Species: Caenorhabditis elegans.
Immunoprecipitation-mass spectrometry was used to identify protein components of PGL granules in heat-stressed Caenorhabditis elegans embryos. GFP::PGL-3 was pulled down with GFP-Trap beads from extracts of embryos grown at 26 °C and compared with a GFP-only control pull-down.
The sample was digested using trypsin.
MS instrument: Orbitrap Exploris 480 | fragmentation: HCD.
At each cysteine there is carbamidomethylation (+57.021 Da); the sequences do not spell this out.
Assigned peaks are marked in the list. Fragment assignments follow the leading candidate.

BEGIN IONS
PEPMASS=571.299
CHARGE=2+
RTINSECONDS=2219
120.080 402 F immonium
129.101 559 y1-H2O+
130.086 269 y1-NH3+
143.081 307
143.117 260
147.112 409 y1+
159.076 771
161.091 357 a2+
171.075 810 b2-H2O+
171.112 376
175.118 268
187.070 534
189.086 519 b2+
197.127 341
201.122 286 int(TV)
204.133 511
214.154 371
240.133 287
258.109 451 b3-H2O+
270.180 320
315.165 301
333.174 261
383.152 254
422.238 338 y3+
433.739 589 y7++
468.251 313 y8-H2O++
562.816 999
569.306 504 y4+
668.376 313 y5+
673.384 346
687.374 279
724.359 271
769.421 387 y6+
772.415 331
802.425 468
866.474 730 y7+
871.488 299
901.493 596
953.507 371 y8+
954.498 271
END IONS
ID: STSPTVFFQK - 99%
PTMs: none | Explained intensity: 46% | From protein: GBD/FH3 domain-containing protein (frl-1, A0A7R9SVK3) | Residues: 1061-1070 | Organism: Caenorhabditis elegans | Precursor neutral mass: 1140.583 Da | Residues the ladder does not order: S1-T2, F8-Q9